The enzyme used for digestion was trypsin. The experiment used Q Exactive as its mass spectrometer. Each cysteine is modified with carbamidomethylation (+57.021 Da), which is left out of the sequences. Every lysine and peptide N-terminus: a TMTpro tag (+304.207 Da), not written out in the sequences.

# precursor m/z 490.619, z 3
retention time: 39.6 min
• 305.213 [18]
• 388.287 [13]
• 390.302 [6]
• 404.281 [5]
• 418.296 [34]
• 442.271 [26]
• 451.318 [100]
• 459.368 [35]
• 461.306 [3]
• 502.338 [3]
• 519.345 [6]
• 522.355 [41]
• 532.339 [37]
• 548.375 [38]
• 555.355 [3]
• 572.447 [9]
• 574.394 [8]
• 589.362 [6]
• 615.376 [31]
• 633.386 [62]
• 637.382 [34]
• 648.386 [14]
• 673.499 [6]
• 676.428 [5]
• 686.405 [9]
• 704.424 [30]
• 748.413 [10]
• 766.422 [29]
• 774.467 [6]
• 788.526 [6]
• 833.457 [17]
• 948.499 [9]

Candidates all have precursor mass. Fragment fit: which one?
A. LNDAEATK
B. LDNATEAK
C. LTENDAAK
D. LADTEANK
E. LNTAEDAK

Candidate E: LNTAEDAK.

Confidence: very high
Assignments:
  451.318 y1
  633.386 b3
  522.355 y2
  532.339 b2
  637.382 y3
  418.296 b1
  615.376 b3-H2O
  704.424 b4
  766.422 y4
  305.213 tag ion
  748.413 y4-H2O
  948.499 b6
  390.302 a1
  676.428 a4